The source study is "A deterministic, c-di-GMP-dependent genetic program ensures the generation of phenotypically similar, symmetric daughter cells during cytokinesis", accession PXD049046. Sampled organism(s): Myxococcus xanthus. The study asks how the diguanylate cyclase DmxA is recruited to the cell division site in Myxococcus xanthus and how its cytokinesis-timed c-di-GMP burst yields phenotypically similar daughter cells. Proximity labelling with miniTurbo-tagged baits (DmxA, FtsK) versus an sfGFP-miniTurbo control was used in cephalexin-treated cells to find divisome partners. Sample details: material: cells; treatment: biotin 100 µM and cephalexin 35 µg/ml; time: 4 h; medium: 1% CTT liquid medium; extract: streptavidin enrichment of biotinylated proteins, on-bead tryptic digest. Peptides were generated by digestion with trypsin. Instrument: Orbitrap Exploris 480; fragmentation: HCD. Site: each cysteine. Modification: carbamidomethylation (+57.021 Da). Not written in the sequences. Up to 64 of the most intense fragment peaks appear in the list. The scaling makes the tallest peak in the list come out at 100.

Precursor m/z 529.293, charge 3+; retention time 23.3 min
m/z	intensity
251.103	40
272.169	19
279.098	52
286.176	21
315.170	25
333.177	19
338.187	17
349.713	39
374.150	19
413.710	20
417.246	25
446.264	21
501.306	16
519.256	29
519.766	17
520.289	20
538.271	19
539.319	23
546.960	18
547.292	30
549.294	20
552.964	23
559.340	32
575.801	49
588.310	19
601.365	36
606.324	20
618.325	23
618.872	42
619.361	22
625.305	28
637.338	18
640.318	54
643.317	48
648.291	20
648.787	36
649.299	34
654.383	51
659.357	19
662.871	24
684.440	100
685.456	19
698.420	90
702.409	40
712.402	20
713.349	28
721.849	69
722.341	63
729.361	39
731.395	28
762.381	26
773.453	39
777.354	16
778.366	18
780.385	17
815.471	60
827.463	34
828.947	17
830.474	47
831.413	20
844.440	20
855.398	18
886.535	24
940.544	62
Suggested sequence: YDAPAKLEPALLER
Match probability: 0.99
Next best: n/a
Mods: none
Calculated mass: 1584.8512 Da
Cleavages seen: 7 of 13
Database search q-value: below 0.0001
Observed mass: 1584.857 Da
Order not fixed by the main ion series: Y1-D2, P4-K6, A10-L11, L12-R14
Matched peaks: 417.246 [y3] | 601.365 [y5] | 698.420 [y6] | 349.713 [y6(2+)] | 827.463 [y7] | 940.544 [y8] | 618.872 [y11(2+)] | 654.383 [y12(2+)] | 279.098 [b2] | 519.766 [b10-H2O(2+)] | 251.103 [a2] | 539.319 [internal PAKLE]